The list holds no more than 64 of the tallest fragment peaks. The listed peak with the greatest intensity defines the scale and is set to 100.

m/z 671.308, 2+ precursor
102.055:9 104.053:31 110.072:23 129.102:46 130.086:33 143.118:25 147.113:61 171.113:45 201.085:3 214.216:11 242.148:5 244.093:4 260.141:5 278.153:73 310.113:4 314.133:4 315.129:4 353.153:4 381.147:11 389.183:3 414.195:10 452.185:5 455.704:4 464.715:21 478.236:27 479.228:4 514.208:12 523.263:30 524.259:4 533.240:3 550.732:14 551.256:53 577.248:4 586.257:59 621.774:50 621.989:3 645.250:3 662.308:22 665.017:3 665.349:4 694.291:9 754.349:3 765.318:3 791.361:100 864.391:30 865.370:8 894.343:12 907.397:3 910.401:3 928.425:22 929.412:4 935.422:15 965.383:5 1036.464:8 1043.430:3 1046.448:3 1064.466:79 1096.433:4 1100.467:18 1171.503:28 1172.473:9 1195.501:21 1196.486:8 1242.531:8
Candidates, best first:
  VAAGDHPTDAEMK: very strong
Elemental formula: C55H88N16O21S
Matched intensity: 88%
Cleavages seen: 10 of 12
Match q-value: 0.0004
Protein match: Peptidyl-prolyl cis-trans isomerase FKBP4 (Fkbp4, P30416)
Residues: 429-441
Organism: Mus musculus
Precursor neutral mass: 1340.601 Da
Termini: one end was not made by the enzyme
Fragment matches: {"102.06": "imm E", "104.05": "imm M", "110.07": "imm H", "129.10": "y1-H2O", "130.09": "y1-NH3", "143.12": "a2", "147.11": "y1", "171.11": "b2", "201.09": "internal AE", "242.15": "b3", "244.09": "internal AGD", "260.14": "y2-H2O", "278.15": "y2", "310.11": "internal GDH", "314.13": "internal PTD", "315.13": "internal AAGD", "389.18": "y3-H2O", "414.20": "b5", "455.70": "y8-H2O^2", "464.72": "y8^2", "478.24": "y4", "523.26": "a6", "533.24": "b6-H2O", "550.73": "y10^2", "551.26": "b6", "577.25": "y11-H2O^2", "586.26": "y11^2", "621.77": "y12^2", "645.25": "internal PTDAEM", "662.31": "p-H2O^2", "791.36": "y7", "864.39": "b9", "910.40": "y8-H2O", "928.43": "y8", "935.42": "b10", "1036.46": "a11", "1043.43": "y9", "1046.45": "b11-H2O", "1064.47": "b11", "1100.47": "y10", "1171.50": "y11", "1195.50": "b12", "1242.53": "y12"}

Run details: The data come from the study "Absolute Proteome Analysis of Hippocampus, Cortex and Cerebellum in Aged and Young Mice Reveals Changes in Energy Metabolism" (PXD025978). In terms of species, the sample is from Mus musculus. For digestion, trypsin was used. MS/MS on Q Exactive HF, fragmentation by HCD.